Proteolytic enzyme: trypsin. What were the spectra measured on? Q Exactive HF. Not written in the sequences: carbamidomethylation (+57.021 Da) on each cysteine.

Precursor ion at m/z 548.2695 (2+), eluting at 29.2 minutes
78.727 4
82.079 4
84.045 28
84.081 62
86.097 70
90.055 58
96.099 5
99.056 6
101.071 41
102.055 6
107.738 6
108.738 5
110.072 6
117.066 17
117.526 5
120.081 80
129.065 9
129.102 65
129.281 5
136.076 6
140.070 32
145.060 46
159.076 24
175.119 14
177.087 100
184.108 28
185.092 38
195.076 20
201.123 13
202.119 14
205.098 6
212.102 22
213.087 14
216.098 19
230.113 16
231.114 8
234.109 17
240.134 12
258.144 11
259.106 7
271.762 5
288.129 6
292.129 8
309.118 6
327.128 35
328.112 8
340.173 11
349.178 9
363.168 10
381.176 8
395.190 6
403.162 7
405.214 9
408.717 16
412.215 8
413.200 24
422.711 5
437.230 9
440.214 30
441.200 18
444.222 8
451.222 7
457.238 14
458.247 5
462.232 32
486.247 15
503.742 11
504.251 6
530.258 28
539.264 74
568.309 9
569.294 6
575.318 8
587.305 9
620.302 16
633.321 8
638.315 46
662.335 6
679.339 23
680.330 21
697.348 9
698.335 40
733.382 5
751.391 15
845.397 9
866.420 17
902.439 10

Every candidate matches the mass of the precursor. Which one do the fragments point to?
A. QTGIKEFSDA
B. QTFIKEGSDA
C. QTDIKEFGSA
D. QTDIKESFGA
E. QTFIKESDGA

C, peptide QTDIKEFGSA. Looking at matched b and y ions, we get 5 for A, 4 for B, 9 for C, 7 for D and 4 for E.

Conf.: firm, 99%
Labelled peaks: 90.06 -> y1; 177.09 -> y2; 234.11 -> y3; 381.18 -> y4; 638.32 -> y6; 751.39 -> y7; 866.42 -> y8; 230.11 -> b2; 503.74 -> b9 2+; 159.08 -> y2-H2O; 216.10 -> y3-H2O; 363.17 -> y4-H2O; 620.30 -> y6-H2O; 733.38 -> y7-H2O; 212.10 -> b2-H2O; 213.09 -> b2-NH3; 327.13 -> b3-H2O; 328.11 -> b3-NH3; 440.21 -> b4-H2O; 441.20 -> b4-NH3; 568.31 -> b5-H2O; 569.29 -> b5-NH3; 697.35 -> b6-H2O; 698.34 -> b6-NH3; 349.18 -> b6-H2O 2+; 845.40 -> b7-NH3; 422.71 -> b7-H2O 2+; 902.44 -> b8-NH3; 451.22 -> b8-H2O 2+; 101.07 -> a1; 202.12 -> a2; 539.26 -> parent-H2O 2+; 117.07 -> int(GS-CO); 145.06 -> int(GS); 205.10 -> int(FG); 240.13 -> int(KE-H2O); 258.14 -> int(KE); 292.13 -> int(FGS); 405.21 -> int(KEF); 462.23 -> int(KEFG); 84.05 -> imm. E-H2O; 84.08 -> imm. K-NH3; 86.10 -> imm. L/I; 102.06 -> imm. E; 120.08 -> imm. F